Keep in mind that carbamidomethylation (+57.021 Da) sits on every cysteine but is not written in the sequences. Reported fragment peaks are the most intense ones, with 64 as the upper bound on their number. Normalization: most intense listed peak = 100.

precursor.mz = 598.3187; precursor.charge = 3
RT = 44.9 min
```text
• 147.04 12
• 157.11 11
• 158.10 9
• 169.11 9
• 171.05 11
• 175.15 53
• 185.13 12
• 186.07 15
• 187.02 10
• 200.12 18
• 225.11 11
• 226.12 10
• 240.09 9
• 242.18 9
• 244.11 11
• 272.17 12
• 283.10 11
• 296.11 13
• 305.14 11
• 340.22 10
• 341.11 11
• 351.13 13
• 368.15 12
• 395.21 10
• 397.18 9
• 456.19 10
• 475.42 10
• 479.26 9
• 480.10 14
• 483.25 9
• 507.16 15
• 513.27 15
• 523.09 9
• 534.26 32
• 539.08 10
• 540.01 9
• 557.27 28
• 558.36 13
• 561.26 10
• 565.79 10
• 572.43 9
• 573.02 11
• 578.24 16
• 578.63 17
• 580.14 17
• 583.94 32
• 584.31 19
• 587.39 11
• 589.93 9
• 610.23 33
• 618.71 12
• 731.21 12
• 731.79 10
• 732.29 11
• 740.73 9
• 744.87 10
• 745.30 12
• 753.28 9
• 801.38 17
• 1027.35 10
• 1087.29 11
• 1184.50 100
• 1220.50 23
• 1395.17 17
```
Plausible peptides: {"(+43.01)-RIGHTVEREDTPAIR": 0.85}
Mods: carbamylation on the N-terminus | Intensity explained: 30% | Backbone bonds with an ion: 10 of 14 | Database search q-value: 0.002 | Organism: Escherichia coli | Order not fixed by the main ion series: T5-R8, P12-A13
Labelled peaks: 157.11 y1-H2O or b2^2, 175.15 y1, 200.12 b1, 296.11 b2-NH3, 456.19 y4, 475.42 y12^3, 479.26 y8^2 or a4, 507.16 b4, 557.27 y5, 558.36 y5 isotope, 561.26 b9^2, 584.31 y10-H2O^2, 610.23 b10-H2O^2 or b10-NH3^2, 618.71 b10^2, 740.73 y13^2, 753.28 b13^2, 801.38 y7

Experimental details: The sample was prepared from Escherichia coli. Experimental condition: material: cells. For digestion, trypsin was used. The peptides were measured on Orbitrap Fusion Lumos. Low-resolution MS/MS; allow 0.5 m/z on fragment masses.